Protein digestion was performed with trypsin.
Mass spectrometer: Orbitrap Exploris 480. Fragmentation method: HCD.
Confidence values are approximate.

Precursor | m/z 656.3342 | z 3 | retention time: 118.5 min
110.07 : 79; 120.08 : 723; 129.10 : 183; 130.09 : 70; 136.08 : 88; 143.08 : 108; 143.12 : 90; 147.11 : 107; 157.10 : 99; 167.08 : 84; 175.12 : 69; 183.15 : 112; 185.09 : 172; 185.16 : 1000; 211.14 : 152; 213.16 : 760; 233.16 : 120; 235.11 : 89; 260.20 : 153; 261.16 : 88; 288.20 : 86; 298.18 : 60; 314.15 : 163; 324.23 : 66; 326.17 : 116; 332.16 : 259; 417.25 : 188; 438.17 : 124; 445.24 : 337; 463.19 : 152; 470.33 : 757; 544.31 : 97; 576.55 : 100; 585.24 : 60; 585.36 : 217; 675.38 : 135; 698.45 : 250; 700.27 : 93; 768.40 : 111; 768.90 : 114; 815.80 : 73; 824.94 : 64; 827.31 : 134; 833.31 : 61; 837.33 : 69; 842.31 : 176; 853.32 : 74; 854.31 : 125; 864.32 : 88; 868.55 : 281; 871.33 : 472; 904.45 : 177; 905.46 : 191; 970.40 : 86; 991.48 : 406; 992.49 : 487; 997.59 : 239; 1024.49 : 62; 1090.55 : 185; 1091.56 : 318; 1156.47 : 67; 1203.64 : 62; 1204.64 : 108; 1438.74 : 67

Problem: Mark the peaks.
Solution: immonium H (110.07), immonium F (120.08), y1-H2O+ (129.10), y1-NH3+ (130.09), y1+ (147.11), y2+ (260.20), internal-PLL (324.23), internal-IDP (326.17), b4+ (438.17), y4+ (470.33), b5+ (585.24), y5+ (585.36), y6+ (698.45), b6+ (700.27), b8-H2O+ (853.32), b8-NH3+ (854.31), y8+ (868.55), b8+ (871.33), b9+ (970.40), y9+ (997.59), b11+ (1156.47)

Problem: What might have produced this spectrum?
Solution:
1. GNHEFDNGVEGLIDPLLK (very strong)

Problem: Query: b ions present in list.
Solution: b4, b5, b6, b8, b9 and b11.